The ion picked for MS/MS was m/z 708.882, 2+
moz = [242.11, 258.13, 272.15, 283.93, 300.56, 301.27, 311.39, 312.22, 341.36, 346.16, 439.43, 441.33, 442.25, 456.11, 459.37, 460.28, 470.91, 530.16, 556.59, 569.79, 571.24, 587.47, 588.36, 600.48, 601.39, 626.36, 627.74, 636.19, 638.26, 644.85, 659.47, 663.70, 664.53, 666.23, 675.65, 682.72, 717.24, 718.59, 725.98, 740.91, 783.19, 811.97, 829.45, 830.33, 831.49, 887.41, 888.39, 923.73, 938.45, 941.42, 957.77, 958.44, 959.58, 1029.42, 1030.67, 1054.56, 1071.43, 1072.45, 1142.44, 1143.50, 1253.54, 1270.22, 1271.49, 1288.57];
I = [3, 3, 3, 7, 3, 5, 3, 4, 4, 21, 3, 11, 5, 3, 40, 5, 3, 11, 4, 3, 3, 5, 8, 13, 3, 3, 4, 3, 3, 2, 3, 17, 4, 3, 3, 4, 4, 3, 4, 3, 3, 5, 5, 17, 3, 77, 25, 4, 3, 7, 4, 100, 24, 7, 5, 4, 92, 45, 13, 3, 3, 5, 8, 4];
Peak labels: 258.13 = y2-17 | 346.16 = b2 | 441.33 = y4-18 or b3-18 | 459.37 = y4 or b3 | 530.16 = b4 | 571.24 = y5-17 | 588.36 = y5 | 600.48 = y11^2 | 717.24 = y6 | 829.45 = b7 | 830.33 = y7 | 831.49 = y7 isotope | 887.41 = y8 | 888.39 = y8 isotope | 958.44 = y9 | 959.58 = y9 isotope | 1029.42 = b9 | 1054.56 = y10-17 | 1071.43 = y10 | 1072.45 = y10 isotope | 1142.44 = b10 | 1143.50 = b10 isotope | 1253.54 = b11-17
Best match: (+57.02)-C(+57.02)KLAGLEEALQK (confidence 0.90)
Formula: C60H105N17O20S
Calculated monoisotopic mass: 1415.7443 Da
Protein's organism: Mus musculus
Measured neutral mass: 1415.749 Da

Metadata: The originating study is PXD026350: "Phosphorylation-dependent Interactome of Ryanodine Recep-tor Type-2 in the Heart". Derived from Mus musculus. The study maps proteins that bind the cardiac ryanodine receptor RyR2 in mouse ventricles and asks how phosphorylation at serine 2814 changes these interactions. Wild-type ventricular lysates were pulled down with anti-RyR2 antibody, IgG isotype control or beads only. Parallel anti-RyR2 pull-downs were done from wild-type, S2814A (non-phosphorylatable) and S2814D (phosphomimetic) knock-in mice. The sample: material: heart ventricle lysate. The protease used was trypsin. Note that the data were acquired on LTQ Orbitrap Discovery with CID fragmentation. Fragment m/z values are accurate only to about 0.5.